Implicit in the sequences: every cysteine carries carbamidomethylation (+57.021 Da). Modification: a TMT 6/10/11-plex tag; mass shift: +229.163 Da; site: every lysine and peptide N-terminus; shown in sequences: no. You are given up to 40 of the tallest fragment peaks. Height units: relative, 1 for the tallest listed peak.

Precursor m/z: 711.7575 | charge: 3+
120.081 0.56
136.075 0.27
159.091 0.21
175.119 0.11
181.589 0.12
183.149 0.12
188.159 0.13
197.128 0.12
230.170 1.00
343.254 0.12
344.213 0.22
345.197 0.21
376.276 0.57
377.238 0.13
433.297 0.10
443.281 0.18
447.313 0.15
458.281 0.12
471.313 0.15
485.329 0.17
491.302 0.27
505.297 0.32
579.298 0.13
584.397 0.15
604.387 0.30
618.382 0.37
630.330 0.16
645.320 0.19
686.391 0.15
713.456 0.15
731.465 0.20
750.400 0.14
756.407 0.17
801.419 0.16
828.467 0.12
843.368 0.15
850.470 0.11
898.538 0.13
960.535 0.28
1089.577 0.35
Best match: FQILNDEIITILDK, 99%
Modified residues: only the fixed ones
Molecular formula: C93[13C]8H167N19[15N]2O28
Calculated mass: 2132.2499 Da
Matched intensity: 51%
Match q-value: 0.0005
Precursor neutral mass: 2132.251 Da
Peak annotations:
120.081 0.56 [imm F]
136.075 0.27 [?]
159.091 0.21 [?]
175.119 0.11 [?]
181.589 0.12 [?]
183.149 0.12 [?]
188.159 0.13 [?]
197.128 0.12 [?]
230.170 1.00 [whole tag]
343.254 0.12 [?]
344.213 0.22 [?]
345.197 0.21 [?]
376.276 0.57 [y1]
377.238 0.13 [b1]
433.297 0.10 [?]
443.281 0.18 [?]
447.313 0.15 [?]
458.281 0.12 [?]
471.313 0.15 [?]
485.329 0.17 [?]
491.302 0.27 [y2]
505.297 0.32 [b2]
579.298 0.13 [?]
584.397 0.15 [?]
604.387 0.30 [y3]
618.382 0.37 [b3]
630.330 0.16 [?]
645.320 0.19 [?]
686.391 0.15 [?]
713.456 0.15 [b4-H2O]
731.465 0.20 [b4]
750.400 0.14 [?]
756.407 0.17 [?]
801.419 0.16 [?]
828.467 0.12 [?]
843.368 0.15 [?]
850.470 0.11 [?]
898.538 0.13 [?]
960.535 0.28 [b6]
1089.577 0.35 [b7]

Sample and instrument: Sample origin: Sus scrofa domesticus. The sample: material: lung tissue; tmt mix: control and hydrogen sulfide inhalation lung samples; fraction: fraction 4. Proteins were cut into peptides with trypsin. MS instrument: Orbitrap Fusion Lumos | fragmentation: HCD.